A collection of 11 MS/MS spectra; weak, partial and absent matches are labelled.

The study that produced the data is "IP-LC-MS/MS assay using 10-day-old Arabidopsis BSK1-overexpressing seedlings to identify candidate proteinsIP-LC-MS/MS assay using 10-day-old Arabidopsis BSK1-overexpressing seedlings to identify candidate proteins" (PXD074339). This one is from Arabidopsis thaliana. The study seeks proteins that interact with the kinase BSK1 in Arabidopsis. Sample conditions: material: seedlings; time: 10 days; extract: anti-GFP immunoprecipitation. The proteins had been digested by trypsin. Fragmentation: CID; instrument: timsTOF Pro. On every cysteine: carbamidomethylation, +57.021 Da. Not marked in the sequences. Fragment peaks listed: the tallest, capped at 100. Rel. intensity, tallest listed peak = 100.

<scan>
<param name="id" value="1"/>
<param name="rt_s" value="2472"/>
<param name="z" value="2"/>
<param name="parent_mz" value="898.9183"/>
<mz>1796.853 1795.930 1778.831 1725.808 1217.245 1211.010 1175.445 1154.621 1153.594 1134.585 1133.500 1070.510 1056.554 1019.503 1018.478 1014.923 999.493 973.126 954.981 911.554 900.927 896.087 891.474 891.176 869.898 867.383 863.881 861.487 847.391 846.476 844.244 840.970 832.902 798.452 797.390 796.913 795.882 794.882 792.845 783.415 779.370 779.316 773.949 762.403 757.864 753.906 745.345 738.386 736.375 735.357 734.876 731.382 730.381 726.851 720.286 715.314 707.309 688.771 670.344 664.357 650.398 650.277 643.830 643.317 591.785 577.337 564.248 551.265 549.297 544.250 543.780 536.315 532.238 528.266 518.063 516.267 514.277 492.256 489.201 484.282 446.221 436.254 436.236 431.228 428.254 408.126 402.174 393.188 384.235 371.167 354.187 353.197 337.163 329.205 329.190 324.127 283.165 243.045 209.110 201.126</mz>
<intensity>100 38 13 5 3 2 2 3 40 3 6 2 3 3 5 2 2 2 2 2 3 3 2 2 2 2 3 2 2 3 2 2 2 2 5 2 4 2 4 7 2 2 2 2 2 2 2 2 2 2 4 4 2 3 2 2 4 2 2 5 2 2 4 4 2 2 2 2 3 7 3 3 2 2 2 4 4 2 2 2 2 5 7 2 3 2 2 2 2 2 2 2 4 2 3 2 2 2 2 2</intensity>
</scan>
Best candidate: AHQVVEDGYEFFAER
Posterior probability: 0.90
Molecular formula: C81H113N21O26
Matched intensity: 31%
Protein: Serine/threonine-protein phosphatase PP1 isozyme 1 (TOPP1, P30366)
Annotation:
ion	m/z
y8	1018.478
y9	1133.500
y13^2	794.882
y14	1725.808
b3	337.163
b4	436.236
b6	664.357
b7	779.370
precursor	1796.853

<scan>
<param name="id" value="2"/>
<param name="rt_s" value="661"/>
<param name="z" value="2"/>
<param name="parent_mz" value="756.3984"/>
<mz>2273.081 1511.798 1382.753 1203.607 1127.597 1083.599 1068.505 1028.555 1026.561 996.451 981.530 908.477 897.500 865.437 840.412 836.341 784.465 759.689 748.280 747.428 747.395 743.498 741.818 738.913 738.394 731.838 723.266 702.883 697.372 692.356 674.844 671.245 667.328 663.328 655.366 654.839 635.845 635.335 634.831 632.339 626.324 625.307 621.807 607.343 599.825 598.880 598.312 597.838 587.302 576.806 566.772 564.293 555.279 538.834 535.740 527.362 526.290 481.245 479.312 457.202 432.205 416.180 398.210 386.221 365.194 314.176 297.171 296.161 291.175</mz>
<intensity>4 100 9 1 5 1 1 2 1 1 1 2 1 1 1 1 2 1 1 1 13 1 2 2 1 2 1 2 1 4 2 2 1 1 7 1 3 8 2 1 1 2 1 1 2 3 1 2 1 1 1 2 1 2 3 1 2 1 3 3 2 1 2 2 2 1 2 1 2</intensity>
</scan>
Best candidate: ELAATENKHNLSGK
Posterior probability: 0.90
Molecular formula: C63H106N20O23
Matched intensity: 65%
Annotation:
ion	m/z
y3	291.175
y6	655.366
y8	897.500
y9	1026.561
y10	1127.597
y10^2	564.293
y11^2	599.825
y12^2	635.335
y13	1382.753
b3	314.176
b12^2	654.839
y12-18^2	626.324
b3-18	296.161
b8-17	840.412
b11-18	1203.607
b13-17^2	674.844
precursor-18^2	747.395
precursor	1511.798

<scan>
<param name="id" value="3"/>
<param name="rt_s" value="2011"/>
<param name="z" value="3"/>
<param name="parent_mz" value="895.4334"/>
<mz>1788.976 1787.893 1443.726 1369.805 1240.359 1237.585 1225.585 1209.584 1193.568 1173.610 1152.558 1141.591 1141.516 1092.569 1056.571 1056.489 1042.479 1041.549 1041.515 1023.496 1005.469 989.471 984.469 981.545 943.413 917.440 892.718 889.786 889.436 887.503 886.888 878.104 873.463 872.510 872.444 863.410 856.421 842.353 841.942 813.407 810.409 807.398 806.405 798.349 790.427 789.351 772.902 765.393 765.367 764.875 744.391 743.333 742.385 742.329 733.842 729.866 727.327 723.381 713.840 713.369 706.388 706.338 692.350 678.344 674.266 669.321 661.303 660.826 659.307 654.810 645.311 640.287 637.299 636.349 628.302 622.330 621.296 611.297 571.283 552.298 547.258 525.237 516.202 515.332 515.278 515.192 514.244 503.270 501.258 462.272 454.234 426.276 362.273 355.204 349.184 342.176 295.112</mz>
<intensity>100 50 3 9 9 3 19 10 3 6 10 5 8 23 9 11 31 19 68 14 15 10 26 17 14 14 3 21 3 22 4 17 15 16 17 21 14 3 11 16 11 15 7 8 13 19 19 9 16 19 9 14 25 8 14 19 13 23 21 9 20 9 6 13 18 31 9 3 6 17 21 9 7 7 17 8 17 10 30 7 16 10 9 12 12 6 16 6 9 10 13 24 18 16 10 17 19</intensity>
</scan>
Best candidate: ITAMNNNISNPTTATVGSSSSSSISSR
Posterior probability: 0.90
Molecular formula: C106H182N34O45S
Matched intensity: 20%
Annotation:
ion	m/z
y3	349.184
y4	462.272
y6	636.349
y7	723.381
y8	810.409
y10	984.469
y13^2	621.296
y17^2	806.405
y18^2	863.410
b6	645.311
b8	872.444
b14	1443.726
b18	1787.893
y7-17	706.338
y11-18	1023.496
b5-17	514.244
b7-17	742.329
b10-17	1056.489
b11-18	1152.558
precursor-18^3	889.436

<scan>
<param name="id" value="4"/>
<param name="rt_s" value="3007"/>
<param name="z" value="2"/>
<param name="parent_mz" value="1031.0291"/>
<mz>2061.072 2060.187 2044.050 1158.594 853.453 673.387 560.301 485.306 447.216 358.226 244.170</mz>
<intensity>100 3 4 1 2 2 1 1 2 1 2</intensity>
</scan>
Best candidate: LMIAMLNGDERFVEPTPK
Posterior probability: 0.60
Annotation:
ion	m/z
y2	244.170
b5	560.301
b6	673.387

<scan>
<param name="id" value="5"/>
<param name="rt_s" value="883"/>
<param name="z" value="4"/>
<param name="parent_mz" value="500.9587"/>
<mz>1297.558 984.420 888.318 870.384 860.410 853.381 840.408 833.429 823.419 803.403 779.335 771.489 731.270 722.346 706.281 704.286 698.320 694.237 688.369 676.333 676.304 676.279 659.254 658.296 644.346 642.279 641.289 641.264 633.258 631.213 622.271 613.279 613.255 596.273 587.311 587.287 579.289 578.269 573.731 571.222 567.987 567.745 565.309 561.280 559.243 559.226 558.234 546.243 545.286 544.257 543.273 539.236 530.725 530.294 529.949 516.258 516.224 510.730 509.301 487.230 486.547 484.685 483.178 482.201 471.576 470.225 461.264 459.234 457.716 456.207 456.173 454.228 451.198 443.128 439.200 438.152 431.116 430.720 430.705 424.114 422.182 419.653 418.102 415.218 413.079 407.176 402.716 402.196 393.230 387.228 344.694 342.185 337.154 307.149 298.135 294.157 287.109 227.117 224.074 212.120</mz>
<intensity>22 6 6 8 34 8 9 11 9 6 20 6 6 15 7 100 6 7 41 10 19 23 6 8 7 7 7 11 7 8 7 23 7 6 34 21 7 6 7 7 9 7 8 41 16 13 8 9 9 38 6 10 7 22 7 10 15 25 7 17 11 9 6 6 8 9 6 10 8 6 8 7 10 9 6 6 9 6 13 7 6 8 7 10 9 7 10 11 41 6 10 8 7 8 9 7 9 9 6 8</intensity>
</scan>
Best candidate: SRGGEGCYNCGDTGHFAR
Posterior probability: 0.99
Molecular formula: C79H117N29O29S2
Matched intensity: 40%
Annotation:
ion	m/z
y3	393.230
y4	530.294
y5	587.311
y5^2	294.157
y6	688.369
y7	803.403
y7^2	402.196
y8	860.410
y8^2	430.705
y9^2	510.730
y10^2	567.745
y11	1297.558
b5	487.230
b6	544.257
b7	704.286
b10^2	571.222
y10-17^2	559.226
b2-17	227.117
b9-18^2	482.201
a5	459.234
a6	516.258
int(CYN)	438.152

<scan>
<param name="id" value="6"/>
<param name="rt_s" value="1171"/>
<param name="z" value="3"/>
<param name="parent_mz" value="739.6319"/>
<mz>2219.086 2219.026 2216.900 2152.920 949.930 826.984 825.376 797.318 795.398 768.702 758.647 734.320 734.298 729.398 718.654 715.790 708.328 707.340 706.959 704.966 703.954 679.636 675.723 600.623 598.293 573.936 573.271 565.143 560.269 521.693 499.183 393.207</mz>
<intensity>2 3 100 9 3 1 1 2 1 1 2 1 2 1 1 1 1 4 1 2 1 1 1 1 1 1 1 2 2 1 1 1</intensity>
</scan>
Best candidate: CCEDGMRDNPM(ox)KFPCQR
Posterior probability: 0.30
Runners-up: CCEDGM(ox)RDNPMKFPCQR 0.30
Annotation (best match):
ion	m/z
y4	560.269
y5	707.340
b4	565.143

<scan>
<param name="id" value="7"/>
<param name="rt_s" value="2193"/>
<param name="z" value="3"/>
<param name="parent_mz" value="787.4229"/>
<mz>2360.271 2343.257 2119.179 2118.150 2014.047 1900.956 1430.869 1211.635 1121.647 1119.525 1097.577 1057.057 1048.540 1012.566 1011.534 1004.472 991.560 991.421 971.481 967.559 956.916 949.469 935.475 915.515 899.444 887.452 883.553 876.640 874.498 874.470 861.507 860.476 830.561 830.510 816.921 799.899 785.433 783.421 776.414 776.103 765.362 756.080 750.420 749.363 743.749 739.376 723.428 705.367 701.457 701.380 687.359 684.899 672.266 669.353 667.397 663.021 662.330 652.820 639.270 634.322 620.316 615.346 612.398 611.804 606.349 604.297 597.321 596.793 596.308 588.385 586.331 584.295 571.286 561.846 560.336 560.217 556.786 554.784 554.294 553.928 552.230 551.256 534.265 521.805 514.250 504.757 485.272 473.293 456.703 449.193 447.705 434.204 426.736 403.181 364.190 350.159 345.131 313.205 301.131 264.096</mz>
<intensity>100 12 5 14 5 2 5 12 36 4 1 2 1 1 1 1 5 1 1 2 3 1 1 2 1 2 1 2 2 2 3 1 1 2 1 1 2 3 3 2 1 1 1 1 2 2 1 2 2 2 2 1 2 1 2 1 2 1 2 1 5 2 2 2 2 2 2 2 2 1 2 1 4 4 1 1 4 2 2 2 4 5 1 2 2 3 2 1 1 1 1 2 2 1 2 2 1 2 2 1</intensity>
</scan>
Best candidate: NQHGDSKYPLVPGHEIAGIVTK
Posterior probability: 0.90
Molecular formula: C105H166N30O32
Matched intensity: 52%
Annotation:
ion	m/z
y6	588.385
y7	701.457
y8	830.510
y9	967.559
y11	1121.647
y13^2	667.397
y14	1430.869
y16^2	861.507
y20	2118.150
b5	552.230
b11^2	620.316
b18	1900.956
b19	2014.047
b20^2	1057.057
b8-18^2	456.703
b11-17^2	611.804
b20-17^2	1048.540
precursor	2360.271

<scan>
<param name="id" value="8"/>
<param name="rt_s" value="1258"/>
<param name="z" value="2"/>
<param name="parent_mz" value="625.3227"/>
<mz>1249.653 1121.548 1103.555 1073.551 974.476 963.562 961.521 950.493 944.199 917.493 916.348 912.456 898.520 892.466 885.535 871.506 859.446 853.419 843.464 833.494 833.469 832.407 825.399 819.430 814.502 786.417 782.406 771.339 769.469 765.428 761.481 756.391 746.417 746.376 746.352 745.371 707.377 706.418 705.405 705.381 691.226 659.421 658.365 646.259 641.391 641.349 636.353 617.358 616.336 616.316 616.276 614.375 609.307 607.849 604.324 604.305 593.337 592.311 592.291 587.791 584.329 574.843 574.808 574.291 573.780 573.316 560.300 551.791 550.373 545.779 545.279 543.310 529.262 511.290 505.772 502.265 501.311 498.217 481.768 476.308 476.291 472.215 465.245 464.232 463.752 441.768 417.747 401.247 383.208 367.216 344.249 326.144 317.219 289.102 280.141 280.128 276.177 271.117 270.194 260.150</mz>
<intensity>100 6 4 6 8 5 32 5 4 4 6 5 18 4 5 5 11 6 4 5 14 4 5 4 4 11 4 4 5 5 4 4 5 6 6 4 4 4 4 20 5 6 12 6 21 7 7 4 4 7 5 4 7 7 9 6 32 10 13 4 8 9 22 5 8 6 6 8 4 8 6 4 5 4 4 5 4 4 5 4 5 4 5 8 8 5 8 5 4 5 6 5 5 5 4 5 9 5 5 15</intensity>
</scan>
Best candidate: TWEKLQM(ox)AAR
Posterior probability: 0.90
Molecular formula: C54H88N16O16S
Matched intensity: 30%
Annotation:
ion	m/z
y4	464.232
y5	592.291
y6	705.381
y7	833.469
y8^2	481.768
y9^2	574.808
b4	545.279
b5	658.365
b6	786.417
y8-64	898.520
b9-18^2	529.262
precursor-18^2	616.316
precursor	1249.653

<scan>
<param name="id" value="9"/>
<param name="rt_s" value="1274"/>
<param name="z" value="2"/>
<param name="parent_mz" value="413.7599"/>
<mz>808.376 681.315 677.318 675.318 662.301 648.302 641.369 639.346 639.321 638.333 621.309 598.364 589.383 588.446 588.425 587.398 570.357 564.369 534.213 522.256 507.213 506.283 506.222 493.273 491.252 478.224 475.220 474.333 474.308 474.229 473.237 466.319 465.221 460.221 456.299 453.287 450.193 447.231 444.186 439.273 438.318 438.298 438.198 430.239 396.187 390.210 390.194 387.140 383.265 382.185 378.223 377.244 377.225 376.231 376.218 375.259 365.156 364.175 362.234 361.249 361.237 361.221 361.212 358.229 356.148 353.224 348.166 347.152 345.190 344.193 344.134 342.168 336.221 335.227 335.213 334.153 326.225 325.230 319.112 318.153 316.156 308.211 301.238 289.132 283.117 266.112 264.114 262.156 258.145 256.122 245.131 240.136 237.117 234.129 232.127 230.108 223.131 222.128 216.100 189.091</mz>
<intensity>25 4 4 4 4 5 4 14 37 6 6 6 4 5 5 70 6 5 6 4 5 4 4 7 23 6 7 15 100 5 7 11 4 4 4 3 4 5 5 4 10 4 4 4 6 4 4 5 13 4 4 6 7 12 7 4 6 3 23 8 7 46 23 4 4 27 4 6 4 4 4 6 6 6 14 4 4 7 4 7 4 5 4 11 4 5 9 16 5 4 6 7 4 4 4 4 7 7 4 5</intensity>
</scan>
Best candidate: (pyro)-QKIIVSR
Posterior probability: 0.85
Molecular formula: C37H67N11O10
Matched intensity: 35%
Annotation:
ion	m/z
y2	262.156
y3	361.221
y4	474.308
y5	587.398
b2	240.136
b3	353.224
y2-17	245.131
y3-17	344.193
y4-18	456.299
y5-17	570.357
b2-18	222.128
b3-18	335.213
a3	325.230

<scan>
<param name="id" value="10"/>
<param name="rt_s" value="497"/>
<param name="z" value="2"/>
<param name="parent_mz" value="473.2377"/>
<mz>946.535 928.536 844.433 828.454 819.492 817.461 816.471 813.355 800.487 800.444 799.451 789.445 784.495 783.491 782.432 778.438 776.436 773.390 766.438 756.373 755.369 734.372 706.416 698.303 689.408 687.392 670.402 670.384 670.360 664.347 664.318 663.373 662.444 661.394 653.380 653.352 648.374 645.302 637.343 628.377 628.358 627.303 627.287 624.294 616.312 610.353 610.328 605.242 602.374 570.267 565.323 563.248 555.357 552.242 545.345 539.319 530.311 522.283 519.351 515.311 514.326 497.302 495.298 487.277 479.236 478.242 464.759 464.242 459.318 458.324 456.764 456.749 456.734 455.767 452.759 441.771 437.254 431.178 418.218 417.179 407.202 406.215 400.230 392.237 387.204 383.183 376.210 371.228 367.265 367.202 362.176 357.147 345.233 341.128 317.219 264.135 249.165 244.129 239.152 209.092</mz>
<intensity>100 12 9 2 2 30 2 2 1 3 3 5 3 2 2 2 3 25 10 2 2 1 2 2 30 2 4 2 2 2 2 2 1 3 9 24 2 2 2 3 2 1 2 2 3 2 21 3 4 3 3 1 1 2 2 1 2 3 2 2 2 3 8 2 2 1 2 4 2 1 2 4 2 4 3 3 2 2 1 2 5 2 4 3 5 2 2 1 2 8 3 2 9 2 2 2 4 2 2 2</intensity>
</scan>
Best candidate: TAYDKYGK
Posterior probability: 0.90
Molecular formula: C43H64N10O14
Matched intensity: 16%
Protein: (thale cress) hypothetical protein (At4g39150, A0A384LIF6)
Annotation:
ion	m/z
y3	367.202
y4	495.298
y5	610.328
y6	773.390
y6^2	387.204
y7	844.433
y6-17	756.373
precursor-18^2	464.242

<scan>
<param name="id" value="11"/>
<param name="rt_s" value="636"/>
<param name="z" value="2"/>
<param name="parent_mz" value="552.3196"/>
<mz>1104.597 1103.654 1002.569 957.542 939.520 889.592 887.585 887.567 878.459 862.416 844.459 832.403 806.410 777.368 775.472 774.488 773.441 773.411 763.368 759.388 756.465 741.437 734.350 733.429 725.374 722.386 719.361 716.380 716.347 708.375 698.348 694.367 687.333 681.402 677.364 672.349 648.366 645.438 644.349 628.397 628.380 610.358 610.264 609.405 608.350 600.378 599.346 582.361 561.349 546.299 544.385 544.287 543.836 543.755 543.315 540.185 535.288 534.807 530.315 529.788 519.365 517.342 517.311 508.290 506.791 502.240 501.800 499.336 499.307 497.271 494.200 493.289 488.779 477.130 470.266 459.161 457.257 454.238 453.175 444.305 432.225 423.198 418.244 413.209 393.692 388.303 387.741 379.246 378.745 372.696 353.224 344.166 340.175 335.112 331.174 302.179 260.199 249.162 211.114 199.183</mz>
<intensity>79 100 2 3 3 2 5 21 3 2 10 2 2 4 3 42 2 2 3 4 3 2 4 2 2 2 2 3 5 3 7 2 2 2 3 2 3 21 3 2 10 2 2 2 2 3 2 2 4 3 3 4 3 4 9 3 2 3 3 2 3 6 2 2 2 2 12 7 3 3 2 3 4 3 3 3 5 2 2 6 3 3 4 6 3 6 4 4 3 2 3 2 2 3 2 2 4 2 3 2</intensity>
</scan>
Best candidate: TDIEKEKLK
Posterior probability: 0.99
Molecular formula: C48H86N12O17
Matched intensity: 31%
Annotation:
ion	m/z
y2	260.199
y3	388.303
y4	517.342
y5	645.438
y6	774.488
y6^2	387.741
y7	887.567
y8	1002.569
y8^2	501.800
b6	716.347
b7	844.459
b8	957.542
y4-18	499.336
y5-17	628.397
y6-18	756.465
y6-18^2	378.745
y8-17^2	493.289
b6-18	698.348
b8-18	939.520
b8-18^2	470.266
a3	302.179
precursor-18^2	543.315